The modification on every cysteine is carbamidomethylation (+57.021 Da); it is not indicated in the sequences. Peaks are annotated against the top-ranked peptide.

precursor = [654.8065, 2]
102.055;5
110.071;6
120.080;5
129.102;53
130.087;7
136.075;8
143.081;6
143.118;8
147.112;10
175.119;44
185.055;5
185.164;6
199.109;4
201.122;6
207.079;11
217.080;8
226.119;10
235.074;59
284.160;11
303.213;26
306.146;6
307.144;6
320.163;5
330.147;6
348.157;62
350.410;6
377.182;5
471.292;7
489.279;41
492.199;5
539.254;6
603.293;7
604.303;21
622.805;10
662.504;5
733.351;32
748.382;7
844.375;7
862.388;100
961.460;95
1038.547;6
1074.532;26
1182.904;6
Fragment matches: 175.12 -> y1; 303.21 -> y2; 489.28 -> y4; 604.30 -> y5; 733.35 -> y6; 862.39 -> y7; 961.46 -> y8; 1074.53 -> y9; 235.07 -> b2; 348.16 -> b3; 844.38 -> y7-H2O; 284.16 -> b3-CH4SO; 330.15 -> b3-H2O; 207.08 -> a2; 320.16 -> a3; 622.81 -> p-CH4SO 2+; 201.12 -> internal-SL; 102.06 -> Imm-E
Rank 1: M(+15.99)SLVEEDGEKR
Match confidence: 99%
Modified residues: oxidation on M1
Formula: C52H89N15O22S
Precursor mass error: -3.3 ppm
Bond coverage: 8 of 10
Taxon: Mytilus edulis
Residues the ladder does not order: M1-S2, G8-E9

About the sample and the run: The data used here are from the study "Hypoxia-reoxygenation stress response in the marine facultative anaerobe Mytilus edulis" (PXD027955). The sample material stems from Mytilus edulis. Recorded for this sample: material: digestive gland mitochondria; extract: phosphoprotein enrichment; treatment: hypoxia-reoxygenation (10 min anoxia, 15 min reoxygenation). Peptides were produced with trypsin as the protease. The experiment used Q Exactive as its mass spectrometer.